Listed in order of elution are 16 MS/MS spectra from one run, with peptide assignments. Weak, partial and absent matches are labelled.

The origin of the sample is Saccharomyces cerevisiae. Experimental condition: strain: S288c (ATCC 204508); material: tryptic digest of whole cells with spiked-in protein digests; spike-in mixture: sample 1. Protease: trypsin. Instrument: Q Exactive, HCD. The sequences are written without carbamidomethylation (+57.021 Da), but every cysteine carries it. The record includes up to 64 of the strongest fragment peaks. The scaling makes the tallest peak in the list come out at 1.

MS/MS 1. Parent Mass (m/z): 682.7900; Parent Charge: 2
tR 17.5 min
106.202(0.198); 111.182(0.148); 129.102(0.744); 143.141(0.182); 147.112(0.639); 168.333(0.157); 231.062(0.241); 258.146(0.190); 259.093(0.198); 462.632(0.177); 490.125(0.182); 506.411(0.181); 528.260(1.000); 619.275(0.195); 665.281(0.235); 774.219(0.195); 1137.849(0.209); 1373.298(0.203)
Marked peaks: nothing assigned
Sequence: unidentified
Precursor neutral mass: 1363.565 Da

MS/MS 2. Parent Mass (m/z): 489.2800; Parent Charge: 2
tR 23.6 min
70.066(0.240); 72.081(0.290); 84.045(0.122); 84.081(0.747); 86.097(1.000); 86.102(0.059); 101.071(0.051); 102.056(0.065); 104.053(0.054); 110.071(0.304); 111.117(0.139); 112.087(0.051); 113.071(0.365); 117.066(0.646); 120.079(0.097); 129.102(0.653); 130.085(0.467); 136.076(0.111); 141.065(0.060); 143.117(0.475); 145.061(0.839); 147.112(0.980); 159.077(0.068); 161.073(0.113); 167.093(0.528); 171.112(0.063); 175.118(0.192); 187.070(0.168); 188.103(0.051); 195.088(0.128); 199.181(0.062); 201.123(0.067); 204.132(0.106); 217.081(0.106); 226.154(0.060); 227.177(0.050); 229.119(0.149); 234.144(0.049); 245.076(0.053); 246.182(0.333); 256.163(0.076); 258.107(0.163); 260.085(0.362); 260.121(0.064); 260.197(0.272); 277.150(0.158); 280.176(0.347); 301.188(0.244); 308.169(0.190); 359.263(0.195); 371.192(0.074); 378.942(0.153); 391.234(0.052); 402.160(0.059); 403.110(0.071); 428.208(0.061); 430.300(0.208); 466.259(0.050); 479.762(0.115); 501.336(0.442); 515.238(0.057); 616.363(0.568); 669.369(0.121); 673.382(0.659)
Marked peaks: nothing assigned
Sequence: no peptide assigned
Precursor neutral mass: 976.545 Da

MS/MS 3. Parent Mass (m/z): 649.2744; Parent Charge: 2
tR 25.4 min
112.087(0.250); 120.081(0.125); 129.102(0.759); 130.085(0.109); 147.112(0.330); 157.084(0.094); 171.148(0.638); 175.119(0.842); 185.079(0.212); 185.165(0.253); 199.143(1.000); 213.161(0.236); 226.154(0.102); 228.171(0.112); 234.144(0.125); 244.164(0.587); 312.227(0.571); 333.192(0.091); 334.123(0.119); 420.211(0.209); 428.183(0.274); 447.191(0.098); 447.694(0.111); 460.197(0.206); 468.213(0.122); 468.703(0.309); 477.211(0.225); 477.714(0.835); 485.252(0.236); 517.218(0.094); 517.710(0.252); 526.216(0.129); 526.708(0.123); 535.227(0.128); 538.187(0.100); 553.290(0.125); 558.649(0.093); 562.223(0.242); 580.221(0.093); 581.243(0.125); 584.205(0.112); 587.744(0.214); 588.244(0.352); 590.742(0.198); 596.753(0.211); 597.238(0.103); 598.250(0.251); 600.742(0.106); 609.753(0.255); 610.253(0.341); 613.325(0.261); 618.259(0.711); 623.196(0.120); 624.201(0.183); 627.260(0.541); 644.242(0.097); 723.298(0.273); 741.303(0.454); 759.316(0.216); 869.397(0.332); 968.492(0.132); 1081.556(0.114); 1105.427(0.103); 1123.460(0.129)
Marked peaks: nothing assigned
Sequence: no peptide assigned
Precursor neutral mass: 1296.534 Da

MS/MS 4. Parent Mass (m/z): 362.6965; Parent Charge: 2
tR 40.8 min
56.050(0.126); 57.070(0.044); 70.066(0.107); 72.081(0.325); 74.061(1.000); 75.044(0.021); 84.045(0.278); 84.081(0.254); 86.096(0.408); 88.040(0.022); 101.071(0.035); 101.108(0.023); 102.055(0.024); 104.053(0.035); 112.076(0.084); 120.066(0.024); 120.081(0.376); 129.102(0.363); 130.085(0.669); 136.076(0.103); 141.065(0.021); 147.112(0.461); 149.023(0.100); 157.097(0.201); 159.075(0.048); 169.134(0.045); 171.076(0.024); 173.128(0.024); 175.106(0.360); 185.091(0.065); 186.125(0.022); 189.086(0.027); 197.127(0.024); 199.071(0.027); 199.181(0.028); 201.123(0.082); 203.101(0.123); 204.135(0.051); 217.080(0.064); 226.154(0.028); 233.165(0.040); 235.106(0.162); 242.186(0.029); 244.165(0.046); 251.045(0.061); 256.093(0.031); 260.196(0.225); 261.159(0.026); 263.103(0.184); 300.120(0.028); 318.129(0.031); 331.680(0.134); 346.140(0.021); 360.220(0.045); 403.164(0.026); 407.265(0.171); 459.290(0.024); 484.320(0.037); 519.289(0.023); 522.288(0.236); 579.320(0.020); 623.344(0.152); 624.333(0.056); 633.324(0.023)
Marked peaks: nothing assigned
Sequence: none found
Precursor neutral mass: 723.378 Da

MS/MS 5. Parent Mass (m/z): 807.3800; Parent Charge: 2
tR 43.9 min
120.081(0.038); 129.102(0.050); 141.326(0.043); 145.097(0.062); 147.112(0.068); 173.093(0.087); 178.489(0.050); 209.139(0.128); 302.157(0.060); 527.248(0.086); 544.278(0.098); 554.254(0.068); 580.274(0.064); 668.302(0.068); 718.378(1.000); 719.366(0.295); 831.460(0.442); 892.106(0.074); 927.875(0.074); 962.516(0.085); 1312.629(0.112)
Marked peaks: nothing assigned
Sequence: no confident match
Precursor neutral mass: 1612.745 Da

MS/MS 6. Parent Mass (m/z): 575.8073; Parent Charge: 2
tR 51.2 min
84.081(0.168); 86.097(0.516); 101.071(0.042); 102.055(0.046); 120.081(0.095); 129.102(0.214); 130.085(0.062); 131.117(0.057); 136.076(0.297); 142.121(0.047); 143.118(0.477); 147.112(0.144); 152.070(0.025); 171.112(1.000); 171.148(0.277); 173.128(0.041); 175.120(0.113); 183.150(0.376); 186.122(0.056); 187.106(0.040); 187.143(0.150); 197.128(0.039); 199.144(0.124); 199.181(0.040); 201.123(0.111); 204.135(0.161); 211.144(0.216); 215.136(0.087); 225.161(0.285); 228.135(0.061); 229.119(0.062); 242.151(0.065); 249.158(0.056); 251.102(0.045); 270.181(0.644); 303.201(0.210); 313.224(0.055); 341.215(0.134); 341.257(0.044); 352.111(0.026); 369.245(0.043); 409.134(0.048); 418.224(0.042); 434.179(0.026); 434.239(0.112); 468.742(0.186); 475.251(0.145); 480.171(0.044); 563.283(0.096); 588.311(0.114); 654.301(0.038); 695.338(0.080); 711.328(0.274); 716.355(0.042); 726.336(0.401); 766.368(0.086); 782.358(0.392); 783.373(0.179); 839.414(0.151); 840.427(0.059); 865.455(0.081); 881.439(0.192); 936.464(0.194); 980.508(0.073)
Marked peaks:
y1: 175.120
y4: 434.239
y5: 563.283
y6: 726.336
y7: 839.414
y8: 936.464
y8++: 468.742
b2: 215.136
b2-H2O: 197.128
a2: 187.143
int(TPLY): 475.251
Imm-L/I: 86.097
Imm-E: 102.055
Imm-Y: 136.076
Sequence: LTPLYETSAR (prob. 90%)
Formula: C51H83N13O17
Calculated mass: 1149.6030 Da
Intensity explained: 26%
Species: Saccharomyces cerevisiae
Precursor neutral mass: 1149.600 Da
Order not shown by the fragments: L1-T2, T7-A9

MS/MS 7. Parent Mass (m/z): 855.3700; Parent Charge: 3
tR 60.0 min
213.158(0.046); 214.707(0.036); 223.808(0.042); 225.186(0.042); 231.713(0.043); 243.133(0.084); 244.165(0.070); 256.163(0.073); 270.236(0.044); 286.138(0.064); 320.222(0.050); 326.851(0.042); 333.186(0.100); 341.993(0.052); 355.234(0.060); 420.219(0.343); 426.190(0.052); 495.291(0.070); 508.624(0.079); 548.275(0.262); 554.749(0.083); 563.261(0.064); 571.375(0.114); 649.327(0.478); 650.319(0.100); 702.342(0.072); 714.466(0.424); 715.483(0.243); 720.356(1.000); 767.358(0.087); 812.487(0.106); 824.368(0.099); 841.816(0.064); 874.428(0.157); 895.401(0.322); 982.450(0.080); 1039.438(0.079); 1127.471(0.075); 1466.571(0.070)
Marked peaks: nothing assigned
Sequence: unidentified
Precursor neutral mass: 2563.088 Da

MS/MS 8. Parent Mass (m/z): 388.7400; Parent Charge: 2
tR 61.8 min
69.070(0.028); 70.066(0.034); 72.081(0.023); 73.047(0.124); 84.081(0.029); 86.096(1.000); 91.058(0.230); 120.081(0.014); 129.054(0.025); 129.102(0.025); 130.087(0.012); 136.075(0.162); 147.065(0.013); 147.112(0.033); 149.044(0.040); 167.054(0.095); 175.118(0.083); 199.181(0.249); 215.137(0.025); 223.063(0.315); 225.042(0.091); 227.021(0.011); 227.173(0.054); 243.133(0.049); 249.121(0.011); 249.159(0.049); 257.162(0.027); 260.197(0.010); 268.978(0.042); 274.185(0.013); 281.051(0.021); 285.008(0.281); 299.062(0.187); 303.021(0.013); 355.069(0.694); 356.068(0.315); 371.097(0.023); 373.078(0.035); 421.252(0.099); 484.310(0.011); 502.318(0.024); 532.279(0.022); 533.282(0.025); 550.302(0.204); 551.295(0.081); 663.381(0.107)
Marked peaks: nothing assigned
Sequence: unidentified
Precursor neutral mass: 775.465 Da

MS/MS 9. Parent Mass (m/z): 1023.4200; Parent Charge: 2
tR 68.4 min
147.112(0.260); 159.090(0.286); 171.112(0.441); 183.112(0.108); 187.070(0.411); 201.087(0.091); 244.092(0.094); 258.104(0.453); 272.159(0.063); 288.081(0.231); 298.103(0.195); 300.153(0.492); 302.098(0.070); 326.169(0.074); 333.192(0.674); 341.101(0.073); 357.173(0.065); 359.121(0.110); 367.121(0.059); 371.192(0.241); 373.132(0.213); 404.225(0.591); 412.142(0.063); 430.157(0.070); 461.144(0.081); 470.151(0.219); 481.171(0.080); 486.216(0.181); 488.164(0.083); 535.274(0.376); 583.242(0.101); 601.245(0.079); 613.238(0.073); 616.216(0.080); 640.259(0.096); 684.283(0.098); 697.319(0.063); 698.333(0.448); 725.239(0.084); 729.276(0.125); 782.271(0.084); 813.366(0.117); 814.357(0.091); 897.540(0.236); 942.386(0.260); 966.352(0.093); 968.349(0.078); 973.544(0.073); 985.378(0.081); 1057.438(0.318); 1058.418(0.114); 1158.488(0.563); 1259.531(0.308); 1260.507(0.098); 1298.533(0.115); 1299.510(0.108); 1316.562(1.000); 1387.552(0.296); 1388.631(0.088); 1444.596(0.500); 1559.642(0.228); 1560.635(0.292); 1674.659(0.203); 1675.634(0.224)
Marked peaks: nothing assigned
Sequence: unknown
Precursor neutral mass: 2044.825 Da

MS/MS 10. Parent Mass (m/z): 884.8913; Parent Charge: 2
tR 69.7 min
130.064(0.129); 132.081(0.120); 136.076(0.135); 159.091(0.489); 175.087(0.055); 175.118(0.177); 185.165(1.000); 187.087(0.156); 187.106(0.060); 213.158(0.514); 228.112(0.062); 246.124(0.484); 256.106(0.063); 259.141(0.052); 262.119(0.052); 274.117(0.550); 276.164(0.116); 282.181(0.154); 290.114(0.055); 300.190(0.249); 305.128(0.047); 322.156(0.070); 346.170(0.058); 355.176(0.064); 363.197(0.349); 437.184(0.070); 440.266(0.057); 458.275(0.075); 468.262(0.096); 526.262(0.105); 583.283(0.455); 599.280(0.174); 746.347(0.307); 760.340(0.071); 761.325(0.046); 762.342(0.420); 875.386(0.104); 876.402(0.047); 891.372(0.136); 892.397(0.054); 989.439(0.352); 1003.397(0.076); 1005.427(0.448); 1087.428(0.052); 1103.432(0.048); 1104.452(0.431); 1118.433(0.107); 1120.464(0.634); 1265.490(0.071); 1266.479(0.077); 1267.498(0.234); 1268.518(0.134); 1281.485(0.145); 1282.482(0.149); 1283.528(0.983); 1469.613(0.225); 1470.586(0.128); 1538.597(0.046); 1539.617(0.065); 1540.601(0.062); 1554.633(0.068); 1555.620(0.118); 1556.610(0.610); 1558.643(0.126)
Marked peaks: nothing assigned
Sequence: unidentified
Precursor neutral mass: 1767.768 Da

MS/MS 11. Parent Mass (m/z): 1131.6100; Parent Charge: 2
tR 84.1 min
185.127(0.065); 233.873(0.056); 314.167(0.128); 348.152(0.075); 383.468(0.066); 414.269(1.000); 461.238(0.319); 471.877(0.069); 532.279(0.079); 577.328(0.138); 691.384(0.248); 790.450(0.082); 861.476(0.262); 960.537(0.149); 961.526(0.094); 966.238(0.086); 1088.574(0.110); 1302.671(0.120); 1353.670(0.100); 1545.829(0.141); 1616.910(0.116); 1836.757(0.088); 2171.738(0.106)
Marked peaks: nothing assigned
Sequence: unknown
Precursor neutral mass: 2261.205 Da

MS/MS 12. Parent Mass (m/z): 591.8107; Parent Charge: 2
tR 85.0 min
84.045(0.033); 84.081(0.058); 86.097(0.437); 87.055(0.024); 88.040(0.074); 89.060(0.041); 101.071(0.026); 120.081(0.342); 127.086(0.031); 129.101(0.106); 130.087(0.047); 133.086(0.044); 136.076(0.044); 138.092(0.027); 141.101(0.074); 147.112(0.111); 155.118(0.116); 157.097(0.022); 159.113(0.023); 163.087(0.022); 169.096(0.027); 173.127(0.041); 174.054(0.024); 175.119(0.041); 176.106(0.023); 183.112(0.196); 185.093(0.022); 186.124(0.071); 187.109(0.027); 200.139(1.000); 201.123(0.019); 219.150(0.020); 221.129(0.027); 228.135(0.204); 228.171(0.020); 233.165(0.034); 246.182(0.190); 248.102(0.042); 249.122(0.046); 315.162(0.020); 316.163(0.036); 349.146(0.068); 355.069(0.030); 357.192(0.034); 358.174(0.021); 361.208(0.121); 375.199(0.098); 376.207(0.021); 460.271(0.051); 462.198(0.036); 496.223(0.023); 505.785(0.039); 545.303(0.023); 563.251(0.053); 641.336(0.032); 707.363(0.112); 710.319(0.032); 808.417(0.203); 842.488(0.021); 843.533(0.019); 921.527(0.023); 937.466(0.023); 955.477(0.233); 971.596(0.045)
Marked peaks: nothing assigned
Sequence: no reliable match
Precursor neutral mass: 1181.607 Da

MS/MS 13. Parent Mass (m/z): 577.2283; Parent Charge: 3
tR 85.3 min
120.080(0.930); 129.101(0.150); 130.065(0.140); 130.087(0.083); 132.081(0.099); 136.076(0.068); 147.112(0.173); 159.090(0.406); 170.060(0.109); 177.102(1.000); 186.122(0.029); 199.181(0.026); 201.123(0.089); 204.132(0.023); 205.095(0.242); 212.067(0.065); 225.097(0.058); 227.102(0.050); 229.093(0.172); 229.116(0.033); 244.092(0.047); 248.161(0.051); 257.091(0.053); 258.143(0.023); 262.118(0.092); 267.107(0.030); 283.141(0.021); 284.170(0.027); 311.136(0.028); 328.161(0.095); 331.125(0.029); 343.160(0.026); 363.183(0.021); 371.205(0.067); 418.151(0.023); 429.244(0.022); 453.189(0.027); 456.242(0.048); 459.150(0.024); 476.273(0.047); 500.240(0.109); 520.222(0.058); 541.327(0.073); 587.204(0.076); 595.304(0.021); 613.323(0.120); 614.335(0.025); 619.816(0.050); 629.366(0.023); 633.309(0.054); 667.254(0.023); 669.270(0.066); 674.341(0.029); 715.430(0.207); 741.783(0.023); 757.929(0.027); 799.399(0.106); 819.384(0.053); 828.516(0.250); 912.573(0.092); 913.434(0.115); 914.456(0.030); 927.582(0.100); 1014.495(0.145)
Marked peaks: nothing assigned
Sequence: unknown
Precursor neutral mass: 1728.663 Da

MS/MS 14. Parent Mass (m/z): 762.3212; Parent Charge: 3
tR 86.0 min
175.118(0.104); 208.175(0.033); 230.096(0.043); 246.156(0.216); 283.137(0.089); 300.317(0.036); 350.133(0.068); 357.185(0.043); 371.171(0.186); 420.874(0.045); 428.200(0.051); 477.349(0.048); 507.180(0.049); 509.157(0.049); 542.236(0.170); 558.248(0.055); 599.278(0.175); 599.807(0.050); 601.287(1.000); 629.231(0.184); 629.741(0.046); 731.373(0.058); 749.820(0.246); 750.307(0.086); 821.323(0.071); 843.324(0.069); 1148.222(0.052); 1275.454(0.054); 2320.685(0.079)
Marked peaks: nothing assigned
Sequence: not identified
Precursor neutral mass: 2283.942 Da

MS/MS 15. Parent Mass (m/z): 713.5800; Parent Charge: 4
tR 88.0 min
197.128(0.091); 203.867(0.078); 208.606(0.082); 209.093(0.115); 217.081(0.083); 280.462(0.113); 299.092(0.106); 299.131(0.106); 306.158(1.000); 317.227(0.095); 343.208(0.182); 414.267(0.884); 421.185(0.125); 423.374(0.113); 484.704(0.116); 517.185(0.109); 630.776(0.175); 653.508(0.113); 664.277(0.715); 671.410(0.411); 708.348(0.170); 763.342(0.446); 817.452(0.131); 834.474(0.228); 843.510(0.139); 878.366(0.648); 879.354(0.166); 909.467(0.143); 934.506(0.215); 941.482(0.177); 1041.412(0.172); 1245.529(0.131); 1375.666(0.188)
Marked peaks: nothing assigned
Sequence: no confident match
Precursor neutral mass: 2850.291 Da

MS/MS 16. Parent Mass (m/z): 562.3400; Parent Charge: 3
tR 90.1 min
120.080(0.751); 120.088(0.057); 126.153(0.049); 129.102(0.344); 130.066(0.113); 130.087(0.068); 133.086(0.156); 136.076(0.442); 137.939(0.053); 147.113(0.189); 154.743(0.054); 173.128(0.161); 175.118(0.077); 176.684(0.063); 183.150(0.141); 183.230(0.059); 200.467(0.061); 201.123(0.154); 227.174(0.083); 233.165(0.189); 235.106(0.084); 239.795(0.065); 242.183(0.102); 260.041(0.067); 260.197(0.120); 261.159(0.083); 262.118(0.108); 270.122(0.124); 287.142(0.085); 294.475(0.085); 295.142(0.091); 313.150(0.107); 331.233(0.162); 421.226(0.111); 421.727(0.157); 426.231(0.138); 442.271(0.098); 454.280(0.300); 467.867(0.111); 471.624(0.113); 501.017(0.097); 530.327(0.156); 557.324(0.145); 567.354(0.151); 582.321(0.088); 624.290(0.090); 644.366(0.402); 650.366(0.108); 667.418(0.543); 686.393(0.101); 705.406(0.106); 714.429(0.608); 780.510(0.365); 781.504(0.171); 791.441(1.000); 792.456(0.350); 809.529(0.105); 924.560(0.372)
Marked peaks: nothing assigned
Sequence: no confident match
Precursor neutral mass: 1683.998 Da